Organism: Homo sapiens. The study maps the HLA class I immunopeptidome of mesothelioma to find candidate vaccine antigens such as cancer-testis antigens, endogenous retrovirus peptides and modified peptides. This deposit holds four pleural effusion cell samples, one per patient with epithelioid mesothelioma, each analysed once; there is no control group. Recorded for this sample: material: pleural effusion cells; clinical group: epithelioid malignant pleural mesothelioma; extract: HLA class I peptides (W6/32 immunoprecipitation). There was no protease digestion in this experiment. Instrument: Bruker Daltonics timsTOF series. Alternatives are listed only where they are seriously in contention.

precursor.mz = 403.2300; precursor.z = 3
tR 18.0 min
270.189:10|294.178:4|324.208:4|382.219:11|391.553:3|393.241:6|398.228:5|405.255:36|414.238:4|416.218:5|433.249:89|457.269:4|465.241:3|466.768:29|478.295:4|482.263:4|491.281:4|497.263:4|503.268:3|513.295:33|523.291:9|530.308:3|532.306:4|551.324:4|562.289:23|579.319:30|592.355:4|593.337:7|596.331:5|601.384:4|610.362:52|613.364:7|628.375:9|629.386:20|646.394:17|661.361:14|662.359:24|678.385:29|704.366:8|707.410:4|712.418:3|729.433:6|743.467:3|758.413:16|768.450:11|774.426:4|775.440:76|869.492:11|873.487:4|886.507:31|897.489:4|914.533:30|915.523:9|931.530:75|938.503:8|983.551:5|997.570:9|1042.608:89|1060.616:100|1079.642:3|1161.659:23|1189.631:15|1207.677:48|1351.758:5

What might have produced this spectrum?
RLYPVREKF
Reliability: secure, 99%

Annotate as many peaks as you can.
b(2)+ at 270.189, y(2)+ at 294.178, b(6)++ at 393.241, a(3)+ at 405.255, REK internal at 414.238, b(3)-NH3+ at 416.218, b(3)+ at 433.249, PVRE internal at 482.263, b(4)+ at 530.308, y(4)-NH3+ at 562.289, y(4)+ at 579.319, a(5)+ at 601.384, PVREK internal at 610.362, b(5)+ at 629.386, y(5)-NH3+ at 661.361, y(5)+ at 678.385, y(6)-NH3+ at 758.413, b(6)-NH3+ at 768.450, y(6)+ at 775.440, a(7)+ at 886.507, b(7)-NH3+ at 897.489, b(7)+ at 914.533, b(7)+ M+1 at 915.523, y(7)+ at 938.503, b(8)+ at 1042.608, prec+ at 1207.677

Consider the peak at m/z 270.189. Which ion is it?
The signal at m/z 270.189 corresponds to b(2)+, namely the first 2 residues (RL), charge 1+.